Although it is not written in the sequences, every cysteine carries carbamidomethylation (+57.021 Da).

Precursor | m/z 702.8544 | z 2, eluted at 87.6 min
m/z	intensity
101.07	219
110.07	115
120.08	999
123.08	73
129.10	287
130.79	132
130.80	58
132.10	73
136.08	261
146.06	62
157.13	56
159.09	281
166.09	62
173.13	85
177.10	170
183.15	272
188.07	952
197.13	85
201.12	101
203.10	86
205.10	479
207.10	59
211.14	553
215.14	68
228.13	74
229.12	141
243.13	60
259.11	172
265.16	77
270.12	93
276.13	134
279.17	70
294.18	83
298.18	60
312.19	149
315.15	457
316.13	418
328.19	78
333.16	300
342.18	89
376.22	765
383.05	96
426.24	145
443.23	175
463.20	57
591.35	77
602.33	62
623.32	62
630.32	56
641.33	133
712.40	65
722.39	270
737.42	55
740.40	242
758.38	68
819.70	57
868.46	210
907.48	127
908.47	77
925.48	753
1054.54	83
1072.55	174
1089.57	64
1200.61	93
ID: MPLTPTVQGFQW
How sure: 98%
Calculated mass: 1403.6908 Da
Precursor mass error: +2.5 ppm
Bond coverage: 8 of 11
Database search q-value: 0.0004
Ions assigned: 101.07 (immonium Q), 120.08 (immonium F), 159.09 (immonium W), 173.13 (int TV-CO), 183.15 (int PL-CO), 197.13 (int LT-H2O), 201.12 (int TV), 205.10 (y1+), 211.14 (int PL), 215.14 (int LT), 228.13 (int VQ), 276.13 (int FQ), 294.18 (int PLT-H2O), 298.18 (int PTV), 312.19 (int PLT), 315.15 (y2-H2O+), 316.13 (y2-NH3+), 333.16 (y2+), 342.18 (b3+), 426.24 (int PTVQ), 443.23 (b4+), 463.20 (y3-NH3+), 623.32 (b6-H2O+), 630.32 (int PTVQGF), 641.33 (b6+), 712.40 (a7+), 722.39 (b7-H2O+), 740.40 (b7+), 868.46 (b8+), 907.48 (b9-H2O+), 925.48 (b9+), 1054.54 (b10-H2O+), 1072.55 (b10+), 1200.61 (b11+)

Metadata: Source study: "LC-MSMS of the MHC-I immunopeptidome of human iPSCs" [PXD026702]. The biological source of the sample is Homo sapiens. Cell pellets lysed in detergent buffer, MHC-I complexes immunoprecipitated with W6/32 beads, acid-eluted, peptides desalted on C18 stage tips; nanoLC C18 (56 or 106 min gradient) on Q Exactive HF, positive mode, top-20 DDA. Enzyme: none (no digestion step). Acquired on Q Exactive HF.